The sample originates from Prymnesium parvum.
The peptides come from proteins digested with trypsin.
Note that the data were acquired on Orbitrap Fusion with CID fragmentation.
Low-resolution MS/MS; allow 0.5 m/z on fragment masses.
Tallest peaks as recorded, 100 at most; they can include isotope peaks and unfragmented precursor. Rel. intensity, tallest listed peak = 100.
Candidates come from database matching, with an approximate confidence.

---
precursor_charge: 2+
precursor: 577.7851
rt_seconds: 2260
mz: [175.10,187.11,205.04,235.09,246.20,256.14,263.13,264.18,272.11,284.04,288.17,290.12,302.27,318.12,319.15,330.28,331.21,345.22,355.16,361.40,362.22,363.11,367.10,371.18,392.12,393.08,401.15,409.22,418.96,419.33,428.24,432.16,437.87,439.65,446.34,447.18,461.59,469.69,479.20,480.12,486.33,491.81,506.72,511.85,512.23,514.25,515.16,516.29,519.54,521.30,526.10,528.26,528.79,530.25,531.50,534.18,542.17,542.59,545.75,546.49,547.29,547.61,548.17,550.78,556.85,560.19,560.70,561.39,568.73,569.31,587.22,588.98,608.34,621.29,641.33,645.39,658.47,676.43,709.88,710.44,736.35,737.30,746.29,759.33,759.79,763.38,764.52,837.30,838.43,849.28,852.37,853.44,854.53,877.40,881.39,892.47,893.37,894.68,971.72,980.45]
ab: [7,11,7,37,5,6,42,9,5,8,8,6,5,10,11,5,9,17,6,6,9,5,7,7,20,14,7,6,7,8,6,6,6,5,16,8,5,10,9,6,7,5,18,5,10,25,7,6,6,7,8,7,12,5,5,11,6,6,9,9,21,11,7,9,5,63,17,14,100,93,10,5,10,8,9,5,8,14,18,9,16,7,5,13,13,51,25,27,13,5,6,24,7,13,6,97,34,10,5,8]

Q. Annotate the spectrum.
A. 175.10: y(1) +R, 288.17: y(2) +L, 345.22: y(3) +G, 446.34: y(4) +T, 547.29: y(5) +T, 676.43: y(6) +E, 763.38: y(7) +S, 892.47: y(8) +E, 528.26: y(9)²⁺ +Y, 263.13: b(2) +VY, 392.12: b(3) +E, 479.20: b(4) +S, 608.34: b(5) +E, 980.45: b(9), 428.24: y(4)-H2O, 530.25: y(5)-NH3, 849.28: b(8)-H2O, 235.09: a(2), 568.73: prec-H2O²⁺, 764.52: y(7) 13C, 893.37: y(8) 13C

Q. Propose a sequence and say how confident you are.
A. {"VYESETTGLR": "99%"}

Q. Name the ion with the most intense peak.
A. At m/z 568.73 the ion is prec-H2O²⁺, which denotes the whole peptide after loss of water.